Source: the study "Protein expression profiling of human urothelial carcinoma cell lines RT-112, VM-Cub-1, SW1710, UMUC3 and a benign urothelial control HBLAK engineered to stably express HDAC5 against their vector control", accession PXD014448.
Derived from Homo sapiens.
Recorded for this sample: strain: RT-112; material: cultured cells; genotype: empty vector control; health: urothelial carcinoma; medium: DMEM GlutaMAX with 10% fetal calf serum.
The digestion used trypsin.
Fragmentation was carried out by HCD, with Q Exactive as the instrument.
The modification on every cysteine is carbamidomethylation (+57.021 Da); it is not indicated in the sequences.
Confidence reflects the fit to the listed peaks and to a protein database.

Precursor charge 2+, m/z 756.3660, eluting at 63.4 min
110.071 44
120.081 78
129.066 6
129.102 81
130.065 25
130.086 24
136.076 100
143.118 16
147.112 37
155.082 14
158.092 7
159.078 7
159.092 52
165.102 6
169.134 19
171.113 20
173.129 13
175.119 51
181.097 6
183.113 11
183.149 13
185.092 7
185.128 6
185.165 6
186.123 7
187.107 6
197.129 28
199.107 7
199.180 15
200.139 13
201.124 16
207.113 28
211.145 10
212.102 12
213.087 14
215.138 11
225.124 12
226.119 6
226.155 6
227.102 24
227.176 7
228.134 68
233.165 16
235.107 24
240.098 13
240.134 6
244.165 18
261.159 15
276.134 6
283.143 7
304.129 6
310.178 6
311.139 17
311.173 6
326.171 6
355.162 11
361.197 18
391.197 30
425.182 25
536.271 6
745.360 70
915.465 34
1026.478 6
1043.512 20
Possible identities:
1. YASFQGIPSAEWR: very high
Formula: C70H98N18O20 | Error: -2.0 ppm | Explained intensity: 36% | Bond coverage: 5 of 12 | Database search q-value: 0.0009 | Taxon: Homo sapiens
Annotated peaks:
110.071 44 n/a
120.081 78 F immonium
129.066 6 n/a
129.102 81 n/a
130.065 25 n/a
130.086 24 n/a
136.076 100 Y immonium
143.118 16 n/a
147.112 37 n/a
155.082 14 n/a
158.092 7 y(1)-NH3
159.078 7 n/a
159.092 52 W immonium
165.102 6 n/a
169.134 19 n/a
171.113 20 n/a
173.129 13 n/a
175.119 51 y(1)
181.097 6 n/a
183.113 11 n/a
183.149 13 n/a
185.092 7 n/a
185.128 6 n/a
185.165 6 n/a
186.123 7 n/a
187.107 6 n/a
197.129 28 n/a
199.107 7 n/a
199.180 15 n/a
200.139 13 n/a
201.124 16 n/a
207.113 28 a(2)
211.145 10 n/a
212.102 12 n/a
213.087 14 n/a
215.138 11 n/a
225.124 12 n/a
226.119 6 n/a
226.155 6 n/a
227.102 24 n/a
227.176 7 n/a
228.134 68 n/a
233.165 16 n/a
235.107 24 b(2)
240.098 13 n/a
240.134 6 n/a
244.165 18 n/a
261.159 15 n/a
276.134 6 n/a
283.143 7 n/a
304.129 6 b(3)-H2O
310.178 6 n/a
311.139 17 n/a
311.173 6 n/a
326.171 6 n/a
355.162 11 n/a
361.197 18 y(2)
391.197 30 n/a
425.182 25 n/a
536.271 6 n/a
745.360 70 y(6)
915.465 34 y(8)
1026.478 6 n/a
1043.512 20 n/a